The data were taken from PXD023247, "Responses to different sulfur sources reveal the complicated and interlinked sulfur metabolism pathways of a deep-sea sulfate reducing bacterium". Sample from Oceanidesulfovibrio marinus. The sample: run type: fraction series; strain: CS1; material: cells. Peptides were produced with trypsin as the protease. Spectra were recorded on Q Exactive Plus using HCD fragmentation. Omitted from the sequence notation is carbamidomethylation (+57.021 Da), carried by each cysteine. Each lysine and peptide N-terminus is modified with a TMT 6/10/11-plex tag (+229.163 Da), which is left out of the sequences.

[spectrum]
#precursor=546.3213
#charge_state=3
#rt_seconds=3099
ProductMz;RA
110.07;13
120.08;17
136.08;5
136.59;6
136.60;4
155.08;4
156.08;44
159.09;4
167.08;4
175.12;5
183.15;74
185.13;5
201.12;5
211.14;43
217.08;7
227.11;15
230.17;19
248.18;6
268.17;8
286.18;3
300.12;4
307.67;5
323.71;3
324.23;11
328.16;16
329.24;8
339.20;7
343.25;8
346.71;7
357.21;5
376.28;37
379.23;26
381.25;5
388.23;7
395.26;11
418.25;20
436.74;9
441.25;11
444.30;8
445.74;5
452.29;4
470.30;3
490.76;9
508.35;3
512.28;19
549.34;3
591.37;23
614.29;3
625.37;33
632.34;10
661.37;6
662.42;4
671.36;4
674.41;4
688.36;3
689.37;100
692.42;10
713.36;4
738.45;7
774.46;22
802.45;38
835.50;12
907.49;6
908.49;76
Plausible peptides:
- VTDSGIPIIALTAH: 99%
Mods: only the fixed ones; Calculated monoisotopic mass: 1635.9399 Da; Explained intensity: 49%; Cleavages seen: 11 of 13; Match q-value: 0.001; Observed mass: 1635.942 Da; Termini: one end was not made by the enzyme
Explained peaks: 689.37 is b5; 156.08 is y1; 802.45 is b6; 625.37 is y6; 774.46 is a6; 418.25 is y8++; 230.17 is cleaved tag; 512.28 is y5; 328.16 is y3; 227.11 is y2; 110.07 is immonium H; 835.50 is y8; 324.23 is int IPI; 441.25 is y4; 395.26 is int PIIA; 632.34 is b4; 329.24 is b1; 268.17 is int GIP; 738.45 is y7; 661.37 is a5; 381.25 is int GIPI; 357.21 is int ALTA; 671.36 is b5-H2O; 286.18 is int ALT; 508.35 is int PIIAL